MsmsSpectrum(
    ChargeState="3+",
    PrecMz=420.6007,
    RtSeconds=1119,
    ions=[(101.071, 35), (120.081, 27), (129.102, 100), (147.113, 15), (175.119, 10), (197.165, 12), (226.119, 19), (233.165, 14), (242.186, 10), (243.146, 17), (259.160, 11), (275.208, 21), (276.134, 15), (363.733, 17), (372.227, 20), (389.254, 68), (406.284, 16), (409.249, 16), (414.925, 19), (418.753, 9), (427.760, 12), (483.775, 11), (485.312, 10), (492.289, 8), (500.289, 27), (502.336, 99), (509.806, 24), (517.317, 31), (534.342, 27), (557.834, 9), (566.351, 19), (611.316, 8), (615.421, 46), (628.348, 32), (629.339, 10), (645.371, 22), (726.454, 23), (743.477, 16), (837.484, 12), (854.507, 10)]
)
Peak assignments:
y1 147.11
y2 275.21
y4 502.34
y5 615.42
y6 743.48
y8^2 509.81
y9^2 566.35
b2 242.19
b3 389.25
b4 517.32
b4^2 259.16
b5 645.37
y1-H2O 129.10
y4-NH3 485.31
y6-NH3 726.45
y6-NH3^2 363.73
y9-NH3^2 557.83
b3-NH3 372.23
b4-NH3 500.29
b5-NH3 628.35
b7-NH3 854.51
b7-NH3^2 427.76
prec-NH3^3 414.93
int(NK) 243.15
int(FQ) 276.13
imm(Q) 101.07
imm(F) 120.08
Best hit: KLFQQLLNKK
Chance of being right: 0.99
Modified residues: none; Chemical formula: C59H102N16O14; Precursor mass error: +3.3 ppm; Protein match: Conserved hypothetical archaeal protein (MMP0934, Q6LYQ4); Species: Methanococcus maripaludis; Residues the ladder does not order: L7-N8

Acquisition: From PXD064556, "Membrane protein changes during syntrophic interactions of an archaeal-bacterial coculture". The study covers Nitratidesulfovibrio vulgaris str. Hildenborough and Methanococcus maripaludis S2. Digestion protease: trypsin. How were the spectra acquired? On Orbitrap Exploris 480, using HCD.